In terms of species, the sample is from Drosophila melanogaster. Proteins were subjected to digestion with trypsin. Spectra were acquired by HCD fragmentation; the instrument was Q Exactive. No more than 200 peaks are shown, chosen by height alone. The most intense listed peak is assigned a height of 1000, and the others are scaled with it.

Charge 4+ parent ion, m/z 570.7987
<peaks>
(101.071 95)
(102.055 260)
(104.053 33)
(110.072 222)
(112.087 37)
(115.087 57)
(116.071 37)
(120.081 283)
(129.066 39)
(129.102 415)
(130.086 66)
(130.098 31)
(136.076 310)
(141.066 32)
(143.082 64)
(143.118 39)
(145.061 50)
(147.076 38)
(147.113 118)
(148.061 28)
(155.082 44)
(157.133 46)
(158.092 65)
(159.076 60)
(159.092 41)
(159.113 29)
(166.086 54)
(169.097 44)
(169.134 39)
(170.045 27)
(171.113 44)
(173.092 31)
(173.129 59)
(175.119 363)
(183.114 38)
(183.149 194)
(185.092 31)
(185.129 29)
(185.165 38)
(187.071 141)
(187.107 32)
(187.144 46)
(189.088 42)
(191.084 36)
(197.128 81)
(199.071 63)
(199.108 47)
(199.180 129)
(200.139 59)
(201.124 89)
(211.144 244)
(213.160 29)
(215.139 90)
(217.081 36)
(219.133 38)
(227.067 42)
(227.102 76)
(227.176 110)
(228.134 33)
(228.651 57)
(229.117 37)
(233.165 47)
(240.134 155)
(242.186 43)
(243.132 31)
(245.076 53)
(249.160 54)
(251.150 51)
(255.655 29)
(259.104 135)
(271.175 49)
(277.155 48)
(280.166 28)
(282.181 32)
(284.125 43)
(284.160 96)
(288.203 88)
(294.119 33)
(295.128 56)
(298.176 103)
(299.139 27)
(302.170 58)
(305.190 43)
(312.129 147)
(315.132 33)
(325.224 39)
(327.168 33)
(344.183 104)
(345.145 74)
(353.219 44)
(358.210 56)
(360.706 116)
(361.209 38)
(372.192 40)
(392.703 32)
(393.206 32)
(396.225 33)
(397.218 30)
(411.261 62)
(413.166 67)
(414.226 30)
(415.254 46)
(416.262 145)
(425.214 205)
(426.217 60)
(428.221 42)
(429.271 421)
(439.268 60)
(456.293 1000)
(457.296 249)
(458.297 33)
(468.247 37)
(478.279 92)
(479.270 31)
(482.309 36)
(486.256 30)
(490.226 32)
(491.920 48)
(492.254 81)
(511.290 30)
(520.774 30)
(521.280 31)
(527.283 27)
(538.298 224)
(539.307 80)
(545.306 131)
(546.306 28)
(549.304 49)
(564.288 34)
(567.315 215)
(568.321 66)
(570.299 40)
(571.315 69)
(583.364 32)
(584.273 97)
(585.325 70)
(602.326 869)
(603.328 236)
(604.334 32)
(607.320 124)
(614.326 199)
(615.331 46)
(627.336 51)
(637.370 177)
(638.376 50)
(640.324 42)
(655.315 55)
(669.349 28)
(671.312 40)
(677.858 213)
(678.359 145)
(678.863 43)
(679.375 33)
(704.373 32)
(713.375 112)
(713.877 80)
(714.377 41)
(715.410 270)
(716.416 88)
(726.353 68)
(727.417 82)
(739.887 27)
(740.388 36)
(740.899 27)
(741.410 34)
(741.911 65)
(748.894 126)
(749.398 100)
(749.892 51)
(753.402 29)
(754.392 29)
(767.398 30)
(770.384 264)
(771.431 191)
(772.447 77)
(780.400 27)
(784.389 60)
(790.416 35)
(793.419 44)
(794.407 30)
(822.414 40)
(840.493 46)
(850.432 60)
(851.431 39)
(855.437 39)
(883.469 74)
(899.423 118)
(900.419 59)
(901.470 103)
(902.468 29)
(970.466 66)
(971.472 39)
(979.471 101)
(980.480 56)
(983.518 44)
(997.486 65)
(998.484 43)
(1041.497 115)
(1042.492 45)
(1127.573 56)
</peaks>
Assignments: 456.29: y4, 175.12: y1, 457.30: y4 iso1, 538.30: b5, 110.07: Imm-H, 677.86: y12 2+, 425.21: b4, 771.43: y7, 637.37: b6, 312.13: b3, 678.36: y12 2+ iso1, 748.89: y14 2+, 713.38: y13 2+, 749.40: y14 2+ iso1, 288.20: y2, 539.31: b5 iso1, 713.88: y13 2+ iso1, 158.09: y1-NH3, 426.22: b4 iso1, 439.27: y4-NH3, 228.65: y4 2+, 749.89: y14 2+ iso2, 627.34: y11 2+, 638.38: b6 iso1, 271.18: y2-NH3, 277.16: y5-H2O 2+, 983.52: y9, 284.13: int DPA, 678.86: y12 2+ iso2, 428.22: b8 2+, 714.38: y13 2+ iso2, 822.41: y15 2+, 855.44: b8, 147.08: a2, 112.09: Imm-R-NH3, 740.39: y14-NH3 2+, 790.42: y15-CH4SO 2+, 458.30: y4 iso2, 294.12: b3-H2O, 104.05: Imm-M, 393.21: b7 2+ iso1, 704.37: y13-H2O 2+, 282.18: int PAL, 392.70: b7 2+, 397.22: a4, 669.35: y12-NH3 2+, 527.28: y19 4+, 739.89: y14-H2O 2+
Interpretation: SSHLIVM[Oxidation]AATNRPN[Deamidated]SIDPALR - 90%; else SSHLIVM[Oxidation]AATN[Deamidated]RPNSIDPALR - 5%
Modifications: oxidation on M7 and deamidation on N14; Theoretical neutral mass: 2279.1692 Da; Error: -1.5 ppm; Intensity explained: 29%; Bonds covered: 14 of 20; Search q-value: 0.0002; Measured neutral mass: 2279.166 Da; Order taken from the database: N11-R12, P13-N14, S15-D17, P18-A19